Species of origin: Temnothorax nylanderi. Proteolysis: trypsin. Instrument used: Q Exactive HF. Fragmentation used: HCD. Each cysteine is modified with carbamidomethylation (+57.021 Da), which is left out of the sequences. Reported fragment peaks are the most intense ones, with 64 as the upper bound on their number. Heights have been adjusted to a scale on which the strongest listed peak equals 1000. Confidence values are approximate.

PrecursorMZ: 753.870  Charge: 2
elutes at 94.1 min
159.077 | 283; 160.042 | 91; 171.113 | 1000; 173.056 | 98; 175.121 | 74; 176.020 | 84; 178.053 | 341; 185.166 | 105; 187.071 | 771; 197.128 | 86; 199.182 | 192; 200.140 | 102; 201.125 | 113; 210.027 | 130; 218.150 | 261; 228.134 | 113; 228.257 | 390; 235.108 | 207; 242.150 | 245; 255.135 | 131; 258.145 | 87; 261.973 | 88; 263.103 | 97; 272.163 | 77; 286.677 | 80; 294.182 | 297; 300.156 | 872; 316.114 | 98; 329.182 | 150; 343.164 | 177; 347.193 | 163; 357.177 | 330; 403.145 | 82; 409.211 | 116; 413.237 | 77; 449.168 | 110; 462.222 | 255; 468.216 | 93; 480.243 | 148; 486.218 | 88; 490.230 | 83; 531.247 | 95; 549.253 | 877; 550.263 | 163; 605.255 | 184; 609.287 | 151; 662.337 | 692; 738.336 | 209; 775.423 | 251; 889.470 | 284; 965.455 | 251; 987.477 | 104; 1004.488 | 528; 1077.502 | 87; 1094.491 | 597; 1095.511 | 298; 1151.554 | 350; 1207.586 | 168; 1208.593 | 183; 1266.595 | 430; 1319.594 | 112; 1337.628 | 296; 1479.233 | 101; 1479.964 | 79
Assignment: DALIENLEEADFK (99%)
Calculated monoisotopic mass: 1505.7250 Da | Matched intensity: 32% | Bond coverage: 9 of 12 | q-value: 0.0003 | Observed mass: 1505.725 Da
Ion assignments: 294.182 y2, 409.211 y3, 480.243 y4, 609.287 y5, 738.336 y6, 965.455 y8, 1094.491 y9, 1207.586 y10, 187.071 b2, 300.156 b3, 413.237 b4, 159.077 a2, 272.163 a3, 316.114 internal EAD, 357.177 internal IEN, 486.218 internal ENLE, 1208.593 y10 isotope